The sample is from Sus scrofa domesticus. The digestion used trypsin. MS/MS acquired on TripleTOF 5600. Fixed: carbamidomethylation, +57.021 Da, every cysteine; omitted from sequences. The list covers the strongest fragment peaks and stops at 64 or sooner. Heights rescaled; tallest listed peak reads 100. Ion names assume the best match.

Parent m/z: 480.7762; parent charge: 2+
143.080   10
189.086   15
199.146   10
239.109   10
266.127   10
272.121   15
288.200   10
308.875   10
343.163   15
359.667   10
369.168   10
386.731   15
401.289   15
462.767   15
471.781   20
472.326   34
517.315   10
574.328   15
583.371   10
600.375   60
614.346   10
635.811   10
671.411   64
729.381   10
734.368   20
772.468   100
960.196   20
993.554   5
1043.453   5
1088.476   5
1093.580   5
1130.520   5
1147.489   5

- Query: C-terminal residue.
  Arginine (R).

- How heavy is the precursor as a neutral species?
  959.538 Da, the result of (m/z minus 1.00728) times 2.

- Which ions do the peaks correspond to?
  b2 at 189.086 | b3-H2O at 272.121 | y2 at 288.200 | b4-H2O at 343.163 | y7++ at 386.731 | y3 at 401.289 | precursor-H2O++ at 471.781 | y4 at 472.326 | y5 at 600.375 | y6 at 671.411 | y7 at 772.468

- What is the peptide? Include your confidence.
  STTAQAILR
Est. probability: 0.99
Competing matches: n/a

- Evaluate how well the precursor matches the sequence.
  The theoretical m/z is 480.7773, which gives an error of -2.2 ppm.

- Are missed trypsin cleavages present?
  None present.

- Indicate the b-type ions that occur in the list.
  b2.